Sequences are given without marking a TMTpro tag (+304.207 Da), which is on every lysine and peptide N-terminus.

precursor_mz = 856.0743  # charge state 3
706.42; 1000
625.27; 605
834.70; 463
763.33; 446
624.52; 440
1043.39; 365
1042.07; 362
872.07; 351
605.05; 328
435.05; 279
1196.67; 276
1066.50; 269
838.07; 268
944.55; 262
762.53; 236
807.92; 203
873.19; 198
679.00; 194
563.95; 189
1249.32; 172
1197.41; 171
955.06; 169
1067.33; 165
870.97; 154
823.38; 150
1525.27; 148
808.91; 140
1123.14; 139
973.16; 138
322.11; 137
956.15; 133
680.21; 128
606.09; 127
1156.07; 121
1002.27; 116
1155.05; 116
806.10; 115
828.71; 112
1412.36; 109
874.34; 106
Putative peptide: QGDPGITQFYLSM[Oxidation]EDELM[Oxidation]R [0.99]
Error: -1.6 ppm; Share of listed intensity explained: 60%; Bond coverage: 13 of 18; Order not fixed by the main ion series: Q1-D3, P4-I6, Q8-F9
Identified fragments:
* 435.05 = y3
* 563.95 = y4
* 605.05 = b3
* 606.09 = b3 M+1
* 625.27 = b9²⁺
* 679.00 = y5
* 706.42 = b10²⁺
* 763.33 = b11²⁺
* 806.10 = b12²⁺
* 807.92 = y6
* 872.07 = b6
* 873.19 = b6 M+1
* 944.55 = b14²⁺
* 955.06 = y7
* 973.16 = b7
* 1002.27 = b15²⁺
* 1042.07 = y8
* 1066.50 = b16²⁺
* 1123.14 = b17²⁺
* 1196.67 = b18²⁺

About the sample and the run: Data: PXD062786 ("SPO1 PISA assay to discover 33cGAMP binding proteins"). The sample under study is from Bacillus phage SPO1. The sample was digested using trypsin. MS/MS on Orbitrap Eclipse, fragmentation by CID. The fragment scans are low resolution (about ±0.5 m/z).